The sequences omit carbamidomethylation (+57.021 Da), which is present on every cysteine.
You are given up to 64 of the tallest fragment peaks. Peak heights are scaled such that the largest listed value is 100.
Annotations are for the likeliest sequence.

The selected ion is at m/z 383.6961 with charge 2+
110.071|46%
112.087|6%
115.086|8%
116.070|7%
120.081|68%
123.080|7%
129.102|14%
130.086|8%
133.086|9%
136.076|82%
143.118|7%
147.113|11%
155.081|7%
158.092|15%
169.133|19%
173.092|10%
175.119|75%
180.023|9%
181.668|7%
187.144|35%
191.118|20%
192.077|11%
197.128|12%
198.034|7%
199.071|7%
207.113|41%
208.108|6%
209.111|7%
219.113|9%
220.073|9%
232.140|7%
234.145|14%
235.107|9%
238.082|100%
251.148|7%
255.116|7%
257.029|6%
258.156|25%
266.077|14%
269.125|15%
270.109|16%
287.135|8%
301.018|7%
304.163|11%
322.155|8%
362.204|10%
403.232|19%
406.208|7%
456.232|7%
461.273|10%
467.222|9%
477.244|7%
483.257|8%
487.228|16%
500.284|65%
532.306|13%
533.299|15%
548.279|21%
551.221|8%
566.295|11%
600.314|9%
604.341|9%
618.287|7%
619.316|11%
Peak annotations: y1 (175.119), y4 (406.208), y5 (477.244), y6 (548.279), y7 (619.316), b2 (219.113), y1-NH3 (158.092), b6-H2O (487.228), a2 (191.118), internal AASG (287.135), R-NH3 immonium (112.087), F immonium (120.081)
Peptide: FAAASGSR
Probability: 0.99
Bond coverage: 5 of 7; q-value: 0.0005; Protein match: Long-chain-fatty-acid--CoA ligase FadD13 (fadD12, O06831); Residues: 311-318

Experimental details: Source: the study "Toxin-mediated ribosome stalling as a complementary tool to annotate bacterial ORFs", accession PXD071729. The sample comes from Mycobacterium tuberculosis H37Rv. Protein digestion was performed with trypsin. The instrument was Orbitrap Eclipse.